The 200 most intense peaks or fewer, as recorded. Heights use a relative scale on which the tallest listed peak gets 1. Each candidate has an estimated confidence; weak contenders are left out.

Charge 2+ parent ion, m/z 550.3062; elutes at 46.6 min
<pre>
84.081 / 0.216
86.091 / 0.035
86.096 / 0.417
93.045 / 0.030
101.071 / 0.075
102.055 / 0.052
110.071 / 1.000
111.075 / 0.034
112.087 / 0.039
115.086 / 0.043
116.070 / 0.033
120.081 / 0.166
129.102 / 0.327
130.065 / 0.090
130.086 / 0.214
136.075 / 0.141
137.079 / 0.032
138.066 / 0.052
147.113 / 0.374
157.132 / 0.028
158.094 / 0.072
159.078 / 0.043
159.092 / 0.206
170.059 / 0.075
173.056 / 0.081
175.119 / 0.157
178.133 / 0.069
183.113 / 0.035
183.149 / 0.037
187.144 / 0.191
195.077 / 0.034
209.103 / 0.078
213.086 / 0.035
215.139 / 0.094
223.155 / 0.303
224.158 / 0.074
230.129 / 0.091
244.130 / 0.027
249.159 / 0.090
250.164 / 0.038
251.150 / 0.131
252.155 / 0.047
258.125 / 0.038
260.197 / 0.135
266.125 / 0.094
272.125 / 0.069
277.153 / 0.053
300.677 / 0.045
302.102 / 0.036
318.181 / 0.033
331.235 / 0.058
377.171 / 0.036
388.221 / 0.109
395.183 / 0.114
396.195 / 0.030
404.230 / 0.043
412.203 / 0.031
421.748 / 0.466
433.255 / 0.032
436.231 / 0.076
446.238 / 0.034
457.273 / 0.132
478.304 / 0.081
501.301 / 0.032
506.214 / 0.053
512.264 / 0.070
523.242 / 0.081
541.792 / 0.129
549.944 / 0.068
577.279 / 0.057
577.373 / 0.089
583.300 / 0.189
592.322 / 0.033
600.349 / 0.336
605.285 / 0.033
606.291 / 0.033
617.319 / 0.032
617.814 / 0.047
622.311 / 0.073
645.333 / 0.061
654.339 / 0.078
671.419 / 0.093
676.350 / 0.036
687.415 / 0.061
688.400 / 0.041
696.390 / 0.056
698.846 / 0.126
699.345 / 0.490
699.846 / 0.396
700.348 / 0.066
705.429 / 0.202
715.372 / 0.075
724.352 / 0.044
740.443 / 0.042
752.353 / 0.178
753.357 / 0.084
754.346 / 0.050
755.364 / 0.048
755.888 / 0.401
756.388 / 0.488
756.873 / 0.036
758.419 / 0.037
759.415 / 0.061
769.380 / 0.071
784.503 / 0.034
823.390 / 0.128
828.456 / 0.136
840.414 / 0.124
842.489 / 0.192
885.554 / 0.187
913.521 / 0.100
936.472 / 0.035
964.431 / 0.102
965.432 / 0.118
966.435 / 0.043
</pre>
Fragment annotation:
110.071 → imm. H
421.748 → y(7)^2
86.096 → imm. L/I
147.113 → y(1)
129.102 → y(1)-H2O
84.081 → imm. K-NH3
130.086 → y(1)-NH3
159.092 → imm. W
705.429 → y(6)
842.489 → y(7)
752.353 → b(6)-NH3
120.081 → imm. F
260.197 → y(2)
541.792 → p-NH3^2
823.390 → b(7)-NH3
840.414 → b(7)
395.183 → b(3)
913.521 → y(8)
266.125 → internal HQ
230.129 → a(2)
577.373 → y(5)
753.357 → b(6)-NH3 13C
478.304 → y(4)
523.242 → b(4)
209.103 → internal AH
436.231 → internal AHQV
101.071 → imm. Q
622.311 → b(5)
769.380 → b(6)
512.264 → internal HQVF
331.235 → y(3)
506.214 → b(4)-NH3
688.400 → y(6)-NH3
258.125 → b(2)
377.171 → b(3)-H2O
936.472 → b(8)-NH3
446.238 → internal QVFA
111.075 → imm. H 13C
318.181 → internal VFA
605.285 → b(5)-NH3
412.203 → b(7)-NH3^2
Likeliest peptide: WAHQVFALK (0.99)
Elemental formula: C54H78N14O11; Calculated monoisotopic mass: 1098.5974 Da; Bond coverage: 8 of 8; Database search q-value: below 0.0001; Measured neutral mass: 1098.598 Da

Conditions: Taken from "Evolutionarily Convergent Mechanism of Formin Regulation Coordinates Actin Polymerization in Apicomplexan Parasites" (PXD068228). Organism of origin: Toxoplasma gondii ME49. Sample details: strain: ME49; extract: in-gel tryptic digest. Proteins were proteolysed with trypsin. These spectra were measured on Orbitrap Eclipse.